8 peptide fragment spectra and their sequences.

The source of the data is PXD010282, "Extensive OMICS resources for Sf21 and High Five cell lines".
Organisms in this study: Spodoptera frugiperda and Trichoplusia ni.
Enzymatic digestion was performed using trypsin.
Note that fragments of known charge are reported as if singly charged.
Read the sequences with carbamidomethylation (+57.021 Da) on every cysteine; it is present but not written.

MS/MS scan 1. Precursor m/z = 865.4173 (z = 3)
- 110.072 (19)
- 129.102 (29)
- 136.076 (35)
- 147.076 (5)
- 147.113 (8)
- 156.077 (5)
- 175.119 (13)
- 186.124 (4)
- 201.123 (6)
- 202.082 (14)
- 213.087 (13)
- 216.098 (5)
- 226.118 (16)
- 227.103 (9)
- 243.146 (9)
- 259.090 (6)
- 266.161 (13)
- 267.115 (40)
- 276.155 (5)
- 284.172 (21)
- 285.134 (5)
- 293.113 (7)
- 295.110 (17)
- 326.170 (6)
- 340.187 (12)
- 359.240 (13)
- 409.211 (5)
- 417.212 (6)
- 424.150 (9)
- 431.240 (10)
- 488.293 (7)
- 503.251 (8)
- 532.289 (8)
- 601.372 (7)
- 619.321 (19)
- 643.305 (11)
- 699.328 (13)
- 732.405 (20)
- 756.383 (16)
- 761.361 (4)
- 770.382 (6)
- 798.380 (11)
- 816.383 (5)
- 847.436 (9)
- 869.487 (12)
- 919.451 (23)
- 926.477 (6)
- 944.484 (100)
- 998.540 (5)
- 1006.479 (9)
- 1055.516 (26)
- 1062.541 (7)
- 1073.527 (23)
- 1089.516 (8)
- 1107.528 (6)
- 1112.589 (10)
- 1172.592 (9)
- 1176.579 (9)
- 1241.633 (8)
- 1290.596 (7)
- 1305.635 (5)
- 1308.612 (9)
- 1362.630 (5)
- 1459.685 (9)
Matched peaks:
147.113 y1 +K
284.172 y2 +H
431.240 y3 +F
532.289 y4 +T
619.321 y5 +S
732.405 y6 +I
847.436 y7 +D
944.484 y8 +P
1073.527 y9 +E
1172.592 y10 +V
1089.516 y19++
417.212 b4
643.305 b6 +PE
756.383 b7 +L
919.451 b8 +Y
1006.479 b9 +S
1107.528 b10 +T
1308.612 b12 +NS
761.361 b14++ +NV
129.102 y1-H2O
266.161 y2-H2O
926.477 y8-H2O
1055.516 y9-H2O
1290.596 b12-H2O
147.076 a2
201.123 internal IS
202.082 internal SN
213.087 internal PD
216.098 internal TN
227.103 internal PE
243.146 internal NK
285.134 internal FH
326.170 internal VEP
340.187 internal PEL
503.251 internal PELY
110.072 immonium H
136.076 immonium Y
Putative IDs:
* SSNKPELYSTNSNVEPDISTFHK - 0.99
Share of listed intensity explained: 68% | Backbone bonds with an ion: 17 of 22 | Taxon: Spodoptera frugiperda

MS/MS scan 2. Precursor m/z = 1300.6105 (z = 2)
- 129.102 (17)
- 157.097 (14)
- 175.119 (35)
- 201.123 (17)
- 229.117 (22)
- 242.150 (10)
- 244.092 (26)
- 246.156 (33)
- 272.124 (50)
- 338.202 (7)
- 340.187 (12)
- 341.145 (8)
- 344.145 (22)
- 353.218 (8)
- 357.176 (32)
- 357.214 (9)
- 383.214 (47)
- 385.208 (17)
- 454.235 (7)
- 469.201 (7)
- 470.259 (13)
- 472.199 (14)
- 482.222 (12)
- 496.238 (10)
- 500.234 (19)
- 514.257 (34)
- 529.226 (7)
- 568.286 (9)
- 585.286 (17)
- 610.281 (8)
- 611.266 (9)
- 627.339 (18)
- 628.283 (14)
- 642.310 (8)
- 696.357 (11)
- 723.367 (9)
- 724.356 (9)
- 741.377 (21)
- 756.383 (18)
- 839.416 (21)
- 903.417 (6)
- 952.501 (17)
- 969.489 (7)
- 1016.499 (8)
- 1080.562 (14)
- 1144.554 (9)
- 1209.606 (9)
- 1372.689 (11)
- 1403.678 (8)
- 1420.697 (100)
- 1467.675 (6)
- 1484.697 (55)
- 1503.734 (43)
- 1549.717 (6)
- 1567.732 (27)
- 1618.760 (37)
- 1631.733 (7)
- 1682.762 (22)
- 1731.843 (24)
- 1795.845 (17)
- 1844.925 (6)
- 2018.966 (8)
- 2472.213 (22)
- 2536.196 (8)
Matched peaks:
175.119 y1 +R
246.156 y2 +A
383.214 y3 +H
514.257 y4 +M
627.339 y5 +L
756.383 y6 +E
903.417 y7 +M[Oxidation]
1016.499 y8 +L
1144.554 y9 +Q
1484.697 y12 +PNE
1631.733 y13 +M[Oxidation]
157.097 b2 +GV
272.124 b3 +D
385.208 b4 +L
500.234 b5 +D
741.377 b7 +QL
969.489 b9 +LD
839.416 y7-CH4SO
952.501 y8-CH4SO
1080.562 y9-CH4SO
1209.606 y10-CH4SO
1420.697 y12-CH4SO
1467.675 y12-NH3
1567.732 y13-CH4SO
1682.762 y14-CH4SO
1795.845 y15-CH4SO
482.222 b5-H2O
610.281 b6-H2O
611.266 b6-NH3
723.367 b7-H2O
724.356 b7-NH3
129.102 a2
357.214 a4
201.123 internal DL-CO
229.117 internal DL
242.150 internal QL
244.092 internal DQ
341.145 internal PNE
344.145 internal DLD
357.176 internal LDQ
469.201 internal PNEQ
470.259 internal LDQL
Putative IDs:
* GVDLDQLLDM[Oxidation]PNEQLM[Oxidation]ELMHAR - 0.99
Share of listed intensity explained: 74% | Backbone bonds with an ion: 16 of 21 | Taxon: Spodoptera frugiperda

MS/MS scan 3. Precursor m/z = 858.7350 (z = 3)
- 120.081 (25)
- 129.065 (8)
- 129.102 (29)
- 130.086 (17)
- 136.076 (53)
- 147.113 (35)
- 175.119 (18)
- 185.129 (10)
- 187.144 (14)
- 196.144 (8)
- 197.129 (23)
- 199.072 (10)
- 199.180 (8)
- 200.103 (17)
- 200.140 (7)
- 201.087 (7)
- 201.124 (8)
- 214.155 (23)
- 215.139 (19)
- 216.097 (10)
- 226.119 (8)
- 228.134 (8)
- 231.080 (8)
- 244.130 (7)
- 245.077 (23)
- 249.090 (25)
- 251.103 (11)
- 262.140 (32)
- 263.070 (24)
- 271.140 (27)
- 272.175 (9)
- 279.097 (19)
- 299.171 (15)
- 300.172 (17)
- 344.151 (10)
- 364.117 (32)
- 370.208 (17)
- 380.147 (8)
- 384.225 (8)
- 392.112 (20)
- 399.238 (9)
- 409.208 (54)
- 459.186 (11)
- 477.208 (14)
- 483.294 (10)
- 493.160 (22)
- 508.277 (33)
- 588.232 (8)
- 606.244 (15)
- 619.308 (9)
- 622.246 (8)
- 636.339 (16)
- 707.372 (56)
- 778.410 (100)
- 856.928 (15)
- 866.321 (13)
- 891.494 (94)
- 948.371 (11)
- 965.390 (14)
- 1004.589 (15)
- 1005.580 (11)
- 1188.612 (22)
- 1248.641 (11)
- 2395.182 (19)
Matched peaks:
147.113 y1 +K
262.140 y2 +D
409.208 y3 +F
508.277 y4 +V
636.339 y5 +Q
707.372 y6 +A
778.410 y7 +A
891.494 y8 +I
1248.641 y11 +DEI
279.097 b2 +YD
380.147 b3 +T
622.246 b5 +NQ
866.321 b7 +DE
965.390 b8 +V
129.102 y1-H2O
130.086 y1-NH3
244.130 y2-H2O
619.308 y5-NH3
251.103 a2
185.129 internal IA
187.144 internal LT-CO
197.129 internal LT-H2O
200.103 internal AQ
200.140 internal QV-CO
215.139 internal LT
216.097 internal TN
228.134 internal QV
231.080 internal TM[Oxidation]-H2O
245.077 internal DE
249.090 internal TM[Oxidation]
263.070 internal M[Oxidation]D
271.140 internal AAQ
299.171 internal AQV
364.117 internal TM[Oxidation]D
370.208 internal AAQV
384.225 internal IAAQ
392.112 internal M[Oxidation]DE
459.186 internal DTNQ
493.160 internal TM[Oxidation]DE
120.081 immonium F
136.076 immonium Y
Putative IDs:
* YDTNQDEVLTM[Oxidation]DEIIAAQVFDK - 0.99
Share of listed intensity explained: 78% | Backbone bonds with an ion: 14 of 21 | Taxon: Spodoptera frugiperda

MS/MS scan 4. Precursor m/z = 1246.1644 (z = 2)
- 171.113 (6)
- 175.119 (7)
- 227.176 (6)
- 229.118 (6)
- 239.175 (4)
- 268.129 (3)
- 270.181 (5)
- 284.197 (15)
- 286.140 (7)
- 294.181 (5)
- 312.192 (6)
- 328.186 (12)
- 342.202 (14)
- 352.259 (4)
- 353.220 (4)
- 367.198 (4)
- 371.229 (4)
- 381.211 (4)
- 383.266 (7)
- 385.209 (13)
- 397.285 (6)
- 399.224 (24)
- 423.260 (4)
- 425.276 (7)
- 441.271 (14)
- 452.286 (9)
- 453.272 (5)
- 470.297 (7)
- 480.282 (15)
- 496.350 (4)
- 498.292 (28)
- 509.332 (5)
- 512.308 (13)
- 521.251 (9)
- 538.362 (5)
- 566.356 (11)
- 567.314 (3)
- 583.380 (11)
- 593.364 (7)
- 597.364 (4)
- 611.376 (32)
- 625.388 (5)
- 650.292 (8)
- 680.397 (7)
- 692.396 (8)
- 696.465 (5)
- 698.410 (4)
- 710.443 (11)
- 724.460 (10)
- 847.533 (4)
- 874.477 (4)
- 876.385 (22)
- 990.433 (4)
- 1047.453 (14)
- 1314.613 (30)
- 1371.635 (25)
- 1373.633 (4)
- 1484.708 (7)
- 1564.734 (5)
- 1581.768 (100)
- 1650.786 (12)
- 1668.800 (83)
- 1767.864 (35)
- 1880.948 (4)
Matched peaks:
175.119 y1 +R
521.251 y4 +NTM
650.292 y5 +E
876.385 y7 +PE
990.433 y8 +N
1047.453 y9 +G
1314.613 y12 +PGL
1371.635 y13 +G
1484.708 y14 +L
1581.768 y15 +P
1668.800 y16 +S
1767.864 y17 +V
1880.948 y18 +L
171.113 b2 +LG
284.197 b3 +I
383.266 b4 +V
498.292 b5 +D
611.376 b6 +L
724.460 b7 +L
1564.734 y15-NH3
1650.786 y16-H2O
480.282 b5-H2O
593.364 b6-H2O
470.297 a5
583.380 a6
696.465 a7
227.176 internal LL
229.118 internal DL
270.181 internal GIV
328.186 internal IVD
342.202 internal DLL
385.209 internal GIVD
441.271 internal IVDL
Putative IDs:
* LGIVDLLVSPLGPGLGNPEENTMR - 0.99
Share of listed intensity explained: 75% | Backbone bonds with an ion: 17 of 23

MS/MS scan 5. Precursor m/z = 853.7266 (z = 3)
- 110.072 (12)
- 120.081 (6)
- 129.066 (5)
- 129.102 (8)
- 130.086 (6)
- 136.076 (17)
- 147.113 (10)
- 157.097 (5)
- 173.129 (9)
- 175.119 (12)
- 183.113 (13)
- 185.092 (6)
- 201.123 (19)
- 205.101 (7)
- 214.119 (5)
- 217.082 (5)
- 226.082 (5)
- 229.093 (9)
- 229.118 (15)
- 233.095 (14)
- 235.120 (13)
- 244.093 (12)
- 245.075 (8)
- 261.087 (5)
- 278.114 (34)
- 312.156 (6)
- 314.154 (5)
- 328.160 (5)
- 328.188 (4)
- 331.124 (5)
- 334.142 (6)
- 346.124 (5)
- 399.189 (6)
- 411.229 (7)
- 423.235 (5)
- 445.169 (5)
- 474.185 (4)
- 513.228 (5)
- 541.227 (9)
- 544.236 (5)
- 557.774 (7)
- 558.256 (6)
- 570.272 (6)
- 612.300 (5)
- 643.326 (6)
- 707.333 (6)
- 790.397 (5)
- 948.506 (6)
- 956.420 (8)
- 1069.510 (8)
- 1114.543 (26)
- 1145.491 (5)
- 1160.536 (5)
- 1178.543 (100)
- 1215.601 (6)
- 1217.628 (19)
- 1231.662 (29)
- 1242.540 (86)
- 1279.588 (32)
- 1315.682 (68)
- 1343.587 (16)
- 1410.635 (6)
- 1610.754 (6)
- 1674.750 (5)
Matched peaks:
175.119 y1 +R
423.235 y3 +FT
570.272 y4 +M[Oxidation]
707.333 y5 +H
1145.491 y9
1242.540 y10 +P
1343.587 y11 +T
1674.750 y14 +VTM
201.123 b2 +LS
558.256 b5 +ENN
790.397 y6-CH4SO
1178.543 y10-CH4SO
1279.588 y11-CH4SO
1410.635 y12-CH4SO
1610.754 y14-CH4SO
183.113 b2-H2O
312.156 b3-H2O
541.227 b5-NH3
173.129 a2
328.160 internal NNV
328.188 internal VEV
331.124 internal SEN
334.142 internal TMT
445.169 internal SENN
110.072 immonium H
120.081 immonium F
Putative IDs:
* LSENNVEVVTMTPGSM[Oxidation]FHM[Oxidation]FTR - 0.90
Share of listed intensity explained: 48% | Backbone bonds with an ion: 10 of 21

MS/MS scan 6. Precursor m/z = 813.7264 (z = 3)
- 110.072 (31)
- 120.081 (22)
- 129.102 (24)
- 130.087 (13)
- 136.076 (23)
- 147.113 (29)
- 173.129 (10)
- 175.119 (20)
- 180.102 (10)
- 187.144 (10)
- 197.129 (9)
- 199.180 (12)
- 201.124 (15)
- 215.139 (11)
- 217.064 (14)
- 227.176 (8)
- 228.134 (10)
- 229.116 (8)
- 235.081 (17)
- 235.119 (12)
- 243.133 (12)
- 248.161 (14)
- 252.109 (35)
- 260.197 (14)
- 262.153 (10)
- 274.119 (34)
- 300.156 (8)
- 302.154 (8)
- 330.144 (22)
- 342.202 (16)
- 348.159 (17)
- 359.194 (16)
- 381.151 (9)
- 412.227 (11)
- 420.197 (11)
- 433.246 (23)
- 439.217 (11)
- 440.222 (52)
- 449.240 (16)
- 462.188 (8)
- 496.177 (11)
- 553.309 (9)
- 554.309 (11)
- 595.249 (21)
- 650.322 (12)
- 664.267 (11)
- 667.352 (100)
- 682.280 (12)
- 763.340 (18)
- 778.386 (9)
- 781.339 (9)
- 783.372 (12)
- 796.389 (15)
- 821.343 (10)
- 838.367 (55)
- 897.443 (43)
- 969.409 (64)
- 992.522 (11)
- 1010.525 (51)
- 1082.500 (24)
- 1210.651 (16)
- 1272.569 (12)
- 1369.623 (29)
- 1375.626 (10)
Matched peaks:
147.113 y1 +K
248.161 y2 +T
433.246 y4 +NA
667.352 y6 +PH
796.389 y7 +E
897.443 y8 +T
1010.525 y9 +L
1210.651 y11 +SI
252.109 b2 +NH
381.151 b3 +E
496.177 b4 +D
595.249 b5 +V
682.280 b6 +S
781.339 b7 +V
838.367 b8 +G
969.409 b9 +M
1082.500 b10 +L
129.102 y1-H2O
130.087 y1-NH3
650.322 y6-NH3
778.386 y7-H2O
440.222 y8-H2O++
992.522 y9-H2O
553.309 y10-H2O++
235.081 b2-NH3
664.267 b6-H2O
763.340 b7-H2O
821.343 b8-NH3
173.129 internal SI-CO
187.144 internal LT-CO
197.129 internal LT-H2O
199.180 internal IL-CO
201.124 internal SI
215.139 internal LT
227.176 internal IL
235.119 internal PH
302.154 internal GML
348.159 internal LM[Oxidation]S
420.197 internal PHNA
110.072 immonium H
Putative IDs:
* NHEDVSVGMLM[Oxidation]SILTEPHNATK - 0.99
Share of listed intensity explained: 71% | Backbone bonds with an ion: 17 of 21

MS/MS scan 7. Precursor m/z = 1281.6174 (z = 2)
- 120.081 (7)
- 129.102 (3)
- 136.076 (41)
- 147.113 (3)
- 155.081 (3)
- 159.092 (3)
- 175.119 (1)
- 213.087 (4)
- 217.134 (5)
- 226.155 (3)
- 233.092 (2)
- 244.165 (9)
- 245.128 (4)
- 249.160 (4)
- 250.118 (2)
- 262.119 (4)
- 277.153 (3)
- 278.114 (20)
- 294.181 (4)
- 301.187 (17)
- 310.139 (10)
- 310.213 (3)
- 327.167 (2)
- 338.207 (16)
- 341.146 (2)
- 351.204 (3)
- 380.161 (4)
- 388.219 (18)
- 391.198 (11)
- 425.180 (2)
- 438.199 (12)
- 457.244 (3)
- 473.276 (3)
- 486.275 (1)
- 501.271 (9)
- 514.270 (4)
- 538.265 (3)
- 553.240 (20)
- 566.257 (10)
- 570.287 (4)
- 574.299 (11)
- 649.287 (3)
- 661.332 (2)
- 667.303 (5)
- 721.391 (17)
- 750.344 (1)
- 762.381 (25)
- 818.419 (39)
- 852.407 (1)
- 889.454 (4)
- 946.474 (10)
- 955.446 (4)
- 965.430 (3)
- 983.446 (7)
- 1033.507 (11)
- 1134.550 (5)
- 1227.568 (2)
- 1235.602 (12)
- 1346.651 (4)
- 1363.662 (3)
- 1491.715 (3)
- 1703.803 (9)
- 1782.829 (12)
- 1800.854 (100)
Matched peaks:
147.113 y1 +K
244.165 y2 +P
301.187 y3 +G
388.219 y4 +S
574.299 y5 +W
818.419 y7 +PF
889.454 y8 +A
946.474 y9 +G
1033.507 y10 +S
1134.550 y11 +T
1235.602 y12 +T
1363.662 y13 +Q
1491.715 y14 +Q
1703.803 y16 +PD
852.407 y16++
1800.854 y17 +P
338.207 b3 +[Gln->pyro-Glu]-QLL
501.271 b4 +Y
762.381 b6 +NF
129.102 y1-H2O
226.155 y2-H2O
1782.829 y17-H2O
310.213 a3
473.276 a4
155.081 internal GP
213.087 internal PD
217.134 internal FP-CO
245.128 internal FP
249.160 internal LY-CO
250.118 internal YN-CO
262.119 internal NF
277.153 internal LY
278.114 internal YN
310.139 internal PPD
341.146 internal PDQ
391.198 internal LYN
425.180 internal YNF
438.199 internal PPDQ
538.265 internal LYNF
566.257 internal PPDQQ
667.303 internal PPDQQT
120.081 immonium F
136.076 immonium Y
159.092 immonium W
Putative IDs:
* [Gln->pyro-Glu]-QLLYNFPPDQQTTSGAPFWSGPK - 0.99
Share of listed intensity explained: 84% | Backbone bonds with an ion: 17 of 22 | Taxon: Spodoptera frugiperda

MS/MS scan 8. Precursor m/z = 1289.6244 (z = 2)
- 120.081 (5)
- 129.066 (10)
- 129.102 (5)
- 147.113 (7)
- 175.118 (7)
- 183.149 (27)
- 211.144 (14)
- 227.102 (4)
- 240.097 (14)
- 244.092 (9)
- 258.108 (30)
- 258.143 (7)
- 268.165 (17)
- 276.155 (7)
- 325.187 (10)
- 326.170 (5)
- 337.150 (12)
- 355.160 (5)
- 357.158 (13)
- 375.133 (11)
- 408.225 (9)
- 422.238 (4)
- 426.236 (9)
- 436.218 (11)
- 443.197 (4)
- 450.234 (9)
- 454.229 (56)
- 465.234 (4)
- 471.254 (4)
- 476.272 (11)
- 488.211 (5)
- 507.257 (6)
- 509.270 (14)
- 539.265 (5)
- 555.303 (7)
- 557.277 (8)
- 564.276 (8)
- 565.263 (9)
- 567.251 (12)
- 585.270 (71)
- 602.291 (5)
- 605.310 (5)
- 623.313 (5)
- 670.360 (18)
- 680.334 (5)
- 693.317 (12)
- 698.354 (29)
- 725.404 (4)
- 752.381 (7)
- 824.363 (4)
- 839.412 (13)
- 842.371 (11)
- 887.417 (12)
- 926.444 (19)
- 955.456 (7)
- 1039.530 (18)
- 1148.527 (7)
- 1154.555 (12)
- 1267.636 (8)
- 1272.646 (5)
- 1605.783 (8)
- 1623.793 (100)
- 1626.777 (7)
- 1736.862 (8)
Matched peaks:
147.113 y1 +K
276.155 y2 +E
476.272 y4 +SI
605.310 y5 +E
752.381 y6 +F
839.412 y7 +S
926.444 y8 +S
1039.530 y9 +L
1154.555 y10 +D
1267.636 y11 +L
698.354 y12++ +Q
1623.793 y14 +PM
1736.862 y15 +I
258.108 b2 +EQ
355.160 b3 +P
842.371 b8
955.456 b9 +I
129.102 y1-H2O
258.143 y2-H2O
1605.783 y14-H2O
240.097 b2-H2O
337.150 b3-H2O
450.234 b4-H2O
507.257 b5-H2O
564.276 b6-H2O
565.263 b6-NH3
693.317 b7-H2O
824.363 b8-H2O
183.149 internal PL-CO
211.144 internal PL
244.092 internal GGE
268.165 internal PLG
325.187 internal PLGG
357.158 internal PMQ
375.133 internal GGEM
454.229 internal PLGGE
585.270 internal PMQLD
120.081 immonium F
Putative IDs:
* EQPLGGEMIPMQLDLSSFESIEK - 0.99
Share of listed intensity explained: 76% | Backbone bonds with an ion: 15 of 22